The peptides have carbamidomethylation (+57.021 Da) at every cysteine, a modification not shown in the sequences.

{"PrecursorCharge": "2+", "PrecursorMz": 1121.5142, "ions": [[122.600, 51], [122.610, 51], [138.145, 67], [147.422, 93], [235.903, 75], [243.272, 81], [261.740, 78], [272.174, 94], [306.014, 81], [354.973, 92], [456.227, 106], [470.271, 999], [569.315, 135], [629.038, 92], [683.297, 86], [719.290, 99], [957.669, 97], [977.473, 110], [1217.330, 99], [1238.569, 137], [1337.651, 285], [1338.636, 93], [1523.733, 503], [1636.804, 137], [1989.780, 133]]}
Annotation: 272.174 y2 +PR, 470.271 y4 +PT, 977.473 y9, 1238.569 y11 +NF, 1337.651 y12 +V, 1523.733 y13 +W, 1636.804 y14 +L, 719.290 b6
Possible identities:
* DTM(+15.99)NQLWVNFATYGDPTPR [90%]
Molecular formula: C99H144N26O32S
Calculated mass: 2241.0161 Da
Error: -1.0 ppm
Explained intensity: 61%
Backbone bonds with an ion: 7 of 18
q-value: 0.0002
Observed mass: 2241.014 Da
Residues the ladder does not order: D1-Q5, N9-F10, A11-D15, P16-T17, P18-R19

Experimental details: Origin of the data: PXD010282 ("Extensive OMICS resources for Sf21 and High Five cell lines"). The study covers Spodoptera frugiperda and Trichoplusia ni. Sample conditions: strain: High Five; material: cells; extract: tryptic peptides, high pH reversed-phase prefractionated; method: MaxQuant Andromeda peak list, HCD FTMS. For digestion, trypsin was used. Fragment m/z values are singly charged equivalents where a charge could be assigned, and as recorded otherwise.